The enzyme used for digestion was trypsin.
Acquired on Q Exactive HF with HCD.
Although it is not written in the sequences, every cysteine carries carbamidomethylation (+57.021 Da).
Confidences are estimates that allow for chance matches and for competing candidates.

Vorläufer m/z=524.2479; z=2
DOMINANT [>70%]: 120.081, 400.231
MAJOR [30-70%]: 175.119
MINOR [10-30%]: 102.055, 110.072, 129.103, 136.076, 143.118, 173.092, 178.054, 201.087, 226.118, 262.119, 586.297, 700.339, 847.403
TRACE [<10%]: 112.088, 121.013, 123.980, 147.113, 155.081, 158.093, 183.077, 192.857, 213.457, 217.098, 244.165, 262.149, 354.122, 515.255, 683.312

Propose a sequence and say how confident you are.
EAFNADPQR (confidence 0.99)

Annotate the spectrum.
a1 102.06
imm. R-NH3 112.09
imm. F 120.08
y1-NH3 158.09
a2 173.09
y1 175.12
b2-H2O 183.08
b2 201.09
PQ internal 226.12
FN internal 262.12
y3 400.23
y4 515.26
y5 586.30
y6-NH3 683.31
y6 700.34
y7 847.40

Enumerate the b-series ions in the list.
b2.

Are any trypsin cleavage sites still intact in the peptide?
None were missed.

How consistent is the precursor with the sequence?
The m/z should be 524.2463 in theory, so the error is +3.0 ppm.

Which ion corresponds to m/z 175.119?
At m/z 175.119: y1, corresponding to the last residue (R), charge 1+.